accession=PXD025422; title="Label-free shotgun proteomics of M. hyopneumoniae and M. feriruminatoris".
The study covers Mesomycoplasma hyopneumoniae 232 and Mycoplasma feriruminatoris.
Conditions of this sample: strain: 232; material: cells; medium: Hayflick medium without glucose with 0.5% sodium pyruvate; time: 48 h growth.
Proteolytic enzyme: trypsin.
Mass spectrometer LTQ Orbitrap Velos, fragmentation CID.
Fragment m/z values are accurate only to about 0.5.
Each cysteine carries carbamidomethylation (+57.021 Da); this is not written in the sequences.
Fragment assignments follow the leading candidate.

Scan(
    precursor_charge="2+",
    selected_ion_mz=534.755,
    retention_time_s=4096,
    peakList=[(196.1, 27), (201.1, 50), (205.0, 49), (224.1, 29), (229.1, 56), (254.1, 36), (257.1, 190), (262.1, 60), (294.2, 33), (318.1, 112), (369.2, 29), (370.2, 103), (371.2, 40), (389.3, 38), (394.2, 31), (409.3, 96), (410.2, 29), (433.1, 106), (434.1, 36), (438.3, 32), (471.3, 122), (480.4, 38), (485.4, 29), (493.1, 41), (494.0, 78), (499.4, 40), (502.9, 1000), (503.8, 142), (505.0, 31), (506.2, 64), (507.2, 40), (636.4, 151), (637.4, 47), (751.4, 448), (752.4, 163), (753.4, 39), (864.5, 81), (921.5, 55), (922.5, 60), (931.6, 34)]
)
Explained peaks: 262.1 y2, 409.3 y3, 636.4 y5, 751.4 y6, 864.5 y7, 921.5 y8, 205.0 b2, 318.1 b3, 433.1 b4, 922.5 b8, 506.2 y4-NH3, 410.2 y3 isotope, 434.1 b4 isotope, 637.4 y5 isotope, 752.4 y6 isotope
Candidate: M(ox)GLDLNFDK
Confidence: 99%
Chemical formula: C46H73N11O16S
Calculated monoisotopic mass: 1067.4957 Da
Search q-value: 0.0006
Neutral mass: 1067.495 Da